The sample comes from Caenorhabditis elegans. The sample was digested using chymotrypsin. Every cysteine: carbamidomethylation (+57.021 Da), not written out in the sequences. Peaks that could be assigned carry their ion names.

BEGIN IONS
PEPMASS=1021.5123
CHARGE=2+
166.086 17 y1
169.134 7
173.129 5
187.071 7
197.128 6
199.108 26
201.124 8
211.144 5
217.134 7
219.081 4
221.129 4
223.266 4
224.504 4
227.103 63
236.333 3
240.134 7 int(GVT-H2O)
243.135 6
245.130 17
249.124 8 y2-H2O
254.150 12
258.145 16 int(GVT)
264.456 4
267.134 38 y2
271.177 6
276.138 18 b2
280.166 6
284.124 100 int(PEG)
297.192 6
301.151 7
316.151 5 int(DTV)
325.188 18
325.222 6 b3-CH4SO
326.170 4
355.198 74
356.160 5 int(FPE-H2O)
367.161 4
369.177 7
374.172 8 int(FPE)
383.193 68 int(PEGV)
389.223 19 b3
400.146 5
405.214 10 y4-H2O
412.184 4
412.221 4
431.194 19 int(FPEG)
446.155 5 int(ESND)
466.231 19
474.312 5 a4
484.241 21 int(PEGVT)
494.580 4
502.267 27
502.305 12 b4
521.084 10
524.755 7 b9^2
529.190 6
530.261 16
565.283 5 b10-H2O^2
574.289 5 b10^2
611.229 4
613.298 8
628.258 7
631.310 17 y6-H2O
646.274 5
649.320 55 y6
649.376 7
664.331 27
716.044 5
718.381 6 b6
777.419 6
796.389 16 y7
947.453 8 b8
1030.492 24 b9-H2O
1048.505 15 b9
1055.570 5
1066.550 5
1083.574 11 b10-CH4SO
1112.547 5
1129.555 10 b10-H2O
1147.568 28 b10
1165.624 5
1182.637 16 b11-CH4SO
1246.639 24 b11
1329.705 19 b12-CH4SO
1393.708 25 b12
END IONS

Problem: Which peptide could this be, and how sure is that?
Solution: M[Oxidation]KLIESNDTVVFPEGVTF, probability 0.99

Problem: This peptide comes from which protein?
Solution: Large ribosomal subunit protein uL6 (rpl-9, Q95Y90), residues 1 to 18.

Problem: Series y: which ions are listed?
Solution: y1, y2, y6 and y7.

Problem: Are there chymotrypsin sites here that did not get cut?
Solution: Missed sites: 1, after L3.